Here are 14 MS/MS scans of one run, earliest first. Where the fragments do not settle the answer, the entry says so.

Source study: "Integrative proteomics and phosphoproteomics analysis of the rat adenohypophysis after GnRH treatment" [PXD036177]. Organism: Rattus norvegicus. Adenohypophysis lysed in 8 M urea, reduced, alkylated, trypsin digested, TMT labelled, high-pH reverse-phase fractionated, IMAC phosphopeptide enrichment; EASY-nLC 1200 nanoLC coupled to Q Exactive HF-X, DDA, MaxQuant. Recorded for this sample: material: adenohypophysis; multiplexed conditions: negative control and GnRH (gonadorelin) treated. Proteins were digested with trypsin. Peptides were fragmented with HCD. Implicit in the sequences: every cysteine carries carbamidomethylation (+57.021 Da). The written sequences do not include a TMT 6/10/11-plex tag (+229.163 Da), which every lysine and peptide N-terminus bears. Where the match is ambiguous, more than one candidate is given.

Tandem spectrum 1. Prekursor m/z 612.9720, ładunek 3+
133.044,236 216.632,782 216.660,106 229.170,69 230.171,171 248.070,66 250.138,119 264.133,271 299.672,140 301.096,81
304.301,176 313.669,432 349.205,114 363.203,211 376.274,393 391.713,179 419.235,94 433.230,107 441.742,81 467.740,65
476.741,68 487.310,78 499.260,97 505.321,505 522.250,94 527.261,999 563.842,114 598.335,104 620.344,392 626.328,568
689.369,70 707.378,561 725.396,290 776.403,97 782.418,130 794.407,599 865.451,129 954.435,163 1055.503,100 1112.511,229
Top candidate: CHVVGTCSSDEK, very strong
Assignments:
527.26: b2+
794.41: y5+
626.33: b3+
707.38: y4+
505.32: y2+
313.67: b3++
376.27: y1+
620.34: y3+
725.40: b4+
264.13: b2++
133.04: imm(C(cam))
1112.51: y8+
363.20: b4++
391.71: b5++
230.17: intact tag
954.44: y6+
782.42: b5+
865.45: b6-H2O+
433.23: b6-H2O++
598.34: a3+
1055.50: y7+
499.26: a2+
776.40: y5-H2O+
522.25: b7++
487.31: y2-H2O+
689.37: y4-H2O+
248.07: CS internal

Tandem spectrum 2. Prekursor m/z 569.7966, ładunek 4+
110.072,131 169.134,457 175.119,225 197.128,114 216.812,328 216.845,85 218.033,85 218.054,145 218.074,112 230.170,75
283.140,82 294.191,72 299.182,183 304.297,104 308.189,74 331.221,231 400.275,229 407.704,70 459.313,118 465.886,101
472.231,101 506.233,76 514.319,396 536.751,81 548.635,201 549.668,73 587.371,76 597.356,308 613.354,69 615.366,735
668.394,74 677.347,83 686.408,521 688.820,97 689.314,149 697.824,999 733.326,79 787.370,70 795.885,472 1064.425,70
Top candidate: AVNTAPVPGQTPHDESDRR, strong
Assignments:
697.82: y12++
615.37: b4+
686.41: b5+
795.89: y14++
169.13: PV-CO internal
514.32: b3+
597.36: b4-H2O+
331.22: y2+
400.28: b2+
175.12: y1+
689.31: y12-NH3++
110.07: imm(H)
197.13: PV internal
688.82: y12-H2O++
283.14: PGQ internal
506.23: y8++
587.37: a4+
230.17: intact tag
668.39: b5-H2O+
787.37: y14-NH3++

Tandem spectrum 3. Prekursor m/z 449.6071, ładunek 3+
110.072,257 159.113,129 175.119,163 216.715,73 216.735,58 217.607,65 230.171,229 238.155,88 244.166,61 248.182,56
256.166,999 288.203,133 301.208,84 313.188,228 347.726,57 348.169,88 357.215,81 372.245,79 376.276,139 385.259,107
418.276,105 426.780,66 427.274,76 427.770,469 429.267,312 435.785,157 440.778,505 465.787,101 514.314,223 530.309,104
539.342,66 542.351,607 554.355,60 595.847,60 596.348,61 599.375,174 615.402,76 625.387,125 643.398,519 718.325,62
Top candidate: LDKDEIR, weak or IKDDEIR, very weak
Assignments (top candidate):
230.17: intact tag
175.12: y1+
288.20: y2+
530.31: b5++
465.79: b4++

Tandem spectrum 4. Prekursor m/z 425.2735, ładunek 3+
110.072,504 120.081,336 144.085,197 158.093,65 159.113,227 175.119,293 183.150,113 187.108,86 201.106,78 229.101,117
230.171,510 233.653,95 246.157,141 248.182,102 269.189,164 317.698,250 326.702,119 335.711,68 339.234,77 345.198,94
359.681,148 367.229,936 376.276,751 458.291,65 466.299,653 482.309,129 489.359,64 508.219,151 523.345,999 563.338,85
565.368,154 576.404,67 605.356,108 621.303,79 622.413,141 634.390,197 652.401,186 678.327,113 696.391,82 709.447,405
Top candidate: HVVSVFK, very strong
Assignments:
523.35: y2+
367.23: b1+
376.28: y1+
466.30: b2+
230.17: intact tag
110.07: imm(H)
709.45: y4+
120.08: imm(F)
317.70: b4-H2O++
159.11: VS-CO internal
634.39: b4-H2O+
652.40: b4+
565.37: b3+
622.41: y3+
326.70: b4++
233.65: b2++
187.11: VS internal
339.23: a1+

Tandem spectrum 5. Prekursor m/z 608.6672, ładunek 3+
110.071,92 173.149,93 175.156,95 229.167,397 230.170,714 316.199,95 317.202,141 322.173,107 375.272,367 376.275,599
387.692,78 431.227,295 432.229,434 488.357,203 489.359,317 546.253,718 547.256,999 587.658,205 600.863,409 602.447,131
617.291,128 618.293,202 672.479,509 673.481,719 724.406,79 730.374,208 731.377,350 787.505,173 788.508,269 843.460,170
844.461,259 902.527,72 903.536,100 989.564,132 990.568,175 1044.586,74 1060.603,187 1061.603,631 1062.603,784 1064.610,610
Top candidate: EFHMVQVSSSSK, weak or M[Oxidation]SAGGDFGNPLRK, very weak
Assignments (top candidate):
230.17: intact tag
376.28: y1+
322.17: b3++
110.07: imm(H)
724.41: y5+
387.69: b4++

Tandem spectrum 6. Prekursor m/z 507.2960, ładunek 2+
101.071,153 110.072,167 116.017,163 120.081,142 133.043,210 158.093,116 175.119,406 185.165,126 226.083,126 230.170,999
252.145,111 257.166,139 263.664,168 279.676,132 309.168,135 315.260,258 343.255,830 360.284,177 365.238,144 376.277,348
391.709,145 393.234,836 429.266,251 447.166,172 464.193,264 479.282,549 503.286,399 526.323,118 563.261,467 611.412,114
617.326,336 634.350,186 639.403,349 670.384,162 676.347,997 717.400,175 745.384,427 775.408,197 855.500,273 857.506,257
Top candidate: QAPILNE, strong
Assignments:
230.17: intact tag
639.40: b4+
429.27: b2+
101.07: imm(Q)
526.32: b3+
611.41: a4+
Probably co-isolated: ICNQVLVCER, charge 3, m/z 507.27; its peaks: y1+ 175.12, y3+ 464.19, b2+ 503.29, y4+ 563.26, b3+ 617.33, y5+ 676.35, b4+ 745.38, y6+ 775.41

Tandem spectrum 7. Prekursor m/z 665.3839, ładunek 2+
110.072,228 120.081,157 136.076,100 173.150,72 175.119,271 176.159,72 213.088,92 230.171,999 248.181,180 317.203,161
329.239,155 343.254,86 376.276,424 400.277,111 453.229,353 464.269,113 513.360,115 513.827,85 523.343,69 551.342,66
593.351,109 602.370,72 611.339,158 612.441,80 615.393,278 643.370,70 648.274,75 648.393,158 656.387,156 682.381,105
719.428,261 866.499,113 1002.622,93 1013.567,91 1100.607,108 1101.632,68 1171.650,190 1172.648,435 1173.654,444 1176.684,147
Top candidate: SFFAGSQK, very strong
Assignments:
230.17: intact tag
376.28: y1+
719.43: y5+
317.20: b1+
648.39: y4+
611.34: b3+
120.08: imm(F)
656.39: precursor-H2O++
464.27: b2+
866.50: y6+
682.38: b4+
1013.57: y7+

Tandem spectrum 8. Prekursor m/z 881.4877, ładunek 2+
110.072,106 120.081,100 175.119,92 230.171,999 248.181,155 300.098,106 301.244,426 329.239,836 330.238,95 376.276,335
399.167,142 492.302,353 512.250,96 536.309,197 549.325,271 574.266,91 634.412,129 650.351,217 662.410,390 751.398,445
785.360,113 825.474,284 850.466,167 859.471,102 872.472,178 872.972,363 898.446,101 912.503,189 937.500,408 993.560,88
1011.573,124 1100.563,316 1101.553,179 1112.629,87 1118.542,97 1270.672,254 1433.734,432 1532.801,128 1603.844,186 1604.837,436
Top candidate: VYGLYSVTNCK, very strong
Assignments:
230.17: intact tag
329.24: b1+
751.40: y4+
1433.73: y10+
301.24: a1+
937.50: y6+
662.41: b4+
872.97: precursor-NH3++
492.30: b2+
376.28: y1+
1100.56: y7+
825.47: b5+
549.33: b3+
1270.67: y9+
650.35: y3+
536.31: y2+
912.50: b6+
850.47: y5+
634.41: a4+
1011.57: b7+
993.56: b7-H2O+
1112.63: b8+

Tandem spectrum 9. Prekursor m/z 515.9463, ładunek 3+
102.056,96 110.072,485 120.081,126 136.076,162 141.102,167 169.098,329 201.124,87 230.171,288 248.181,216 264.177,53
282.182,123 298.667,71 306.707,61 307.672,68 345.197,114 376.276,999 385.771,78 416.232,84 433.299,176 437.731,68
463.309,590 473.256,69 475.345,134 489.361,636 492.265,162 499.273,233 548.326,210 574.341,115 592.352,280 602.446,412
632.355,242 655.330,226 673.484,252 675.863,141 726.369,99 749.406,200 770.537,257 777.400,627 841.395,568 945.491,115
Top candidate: DFYADLESK, very strong
Assignments:
376.28: y1+
463.31: y2+
841.40: b5+
230.17: intact tag
592.35: y3+
655.33: b3+
136.08: imm(Y)
492.27: b2+
120.08: imm(F)
574.34: y3-H2O+
345.20: b1+
726.37: b4+
102.06: imm(E)

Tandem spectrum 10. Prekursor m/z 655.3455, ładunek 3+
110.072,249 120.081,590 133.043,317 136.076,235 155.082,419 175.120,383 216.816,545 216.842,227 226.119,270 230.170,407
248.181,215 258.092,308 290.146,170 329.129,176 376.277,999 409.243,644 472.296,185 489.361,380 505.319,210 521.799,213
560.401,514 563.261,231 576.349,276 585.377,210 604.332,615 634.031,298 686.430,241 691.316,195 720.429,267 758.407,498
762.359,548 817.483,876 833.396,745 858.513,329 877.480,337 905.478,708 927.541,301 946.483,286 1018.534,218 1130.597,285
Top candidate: EILTTACLAAQCIDR, very strong
Assignments:
833.40: y7+
762.36: y6+
230.17: intact tag
175.12: y1+
858.51: b6+
133.04: imm(C(cam))
946.48: y8+
686.43: b4+
563.26: y4+
1018.53: b7+
585.38: b3+
691.32: y5+
472.30: b2+
290.15: y2+

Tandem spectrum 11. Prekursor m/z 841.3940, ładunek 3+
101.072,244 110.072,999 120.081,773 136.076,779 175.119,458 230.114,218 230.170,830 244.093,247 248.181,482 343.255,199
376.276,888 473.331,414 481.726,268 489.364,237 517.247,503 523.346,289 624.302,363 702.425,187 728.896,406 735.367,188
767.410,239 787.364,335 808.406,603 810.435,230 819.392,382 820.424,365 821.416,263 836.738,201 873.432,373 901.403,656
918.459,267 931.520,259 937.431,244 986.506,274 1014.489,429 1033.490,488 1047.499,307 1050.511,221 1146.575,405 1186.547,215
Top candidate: YCAYNIGDQSAINELM[Oxidation]QMR, moderate or YCAYNIGDQSAINELMQM[Oxidation]R, very weak
Assignments (top candidate):
230.17: intact tag
136.08: imm(Y)
901.40: b5+
517.25: y8-NH3++
1033.49: y8-NH3+
175.12: y1+
1014.49: b6+
873.43: y7-CH4SO+
624.30: b3+
787.36: b4+
986.51: y8-CH4SO+
937.43: y7+
101.07: imm(Q)
1050.51: y8+
1186.55: b8+

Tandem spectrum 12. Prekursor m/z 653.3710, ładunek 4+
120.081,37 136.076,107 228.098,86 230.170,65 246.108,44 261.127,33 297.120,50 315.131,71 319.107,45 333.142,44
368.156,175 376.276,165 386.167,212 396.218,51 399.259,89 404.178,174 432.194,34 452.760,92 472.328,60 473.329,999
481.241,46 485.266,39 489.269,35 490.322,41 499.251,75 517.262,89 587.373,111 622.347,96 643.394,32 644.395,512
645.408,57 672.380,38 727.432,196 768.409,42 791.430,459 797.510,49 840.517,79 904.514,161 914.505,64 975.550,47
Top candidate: GTEAAGATVVEAVPMSLPPQVK, weak
Assignments:
376.28: y1+
399.26: y5++
230.17: intact tag
797.51: y5+

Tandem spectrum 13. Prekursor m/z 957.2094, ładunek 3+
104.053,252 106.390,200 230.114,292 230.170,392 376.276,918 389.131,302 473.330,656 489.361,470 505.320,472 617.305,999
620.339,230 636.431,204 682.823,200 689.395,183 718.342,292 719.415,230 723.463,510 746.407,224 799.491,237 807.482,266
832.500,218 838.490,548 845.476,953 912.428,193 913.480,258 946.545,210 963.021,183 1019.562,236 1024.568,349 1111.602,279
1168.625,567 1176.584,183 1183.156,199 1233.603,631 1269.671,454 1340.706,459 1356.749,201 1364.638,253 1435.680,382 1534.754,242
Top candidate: ANTFYRPGLPFFGQVLLVDEK, strong
Assignments:
376.28: y1+
505.32: y2+
230.17: intact tag
913.48: b14++
1019.56: b16++
719.42: y4+
832.50: y5+
1183.16: b19++
963.02: b15++

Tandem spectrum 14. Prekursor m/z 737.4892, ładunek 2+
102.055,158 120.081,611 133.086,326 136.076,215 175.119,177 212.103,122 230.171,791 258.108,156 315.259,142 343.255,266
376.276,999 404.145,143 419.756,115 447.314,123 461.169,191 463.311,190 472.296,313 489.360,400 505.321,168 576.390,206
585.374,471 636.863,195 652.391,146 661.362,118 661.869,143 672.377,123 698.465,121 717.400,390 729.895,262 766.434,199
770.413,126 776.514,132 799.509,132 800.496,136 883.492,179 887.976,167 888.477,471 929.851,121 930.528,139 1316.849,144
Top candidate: LEILTVLSK, very strong
Assignments:
376.28: y1+
230.17: intact tag
585.37: b3+
472.30: b2+
343.26: b1+
576.39: y3+
463.31: y2+
102.06: imm(E)
315.26: a1+
799.51: b5+
776.51: y5+
698.47: b4+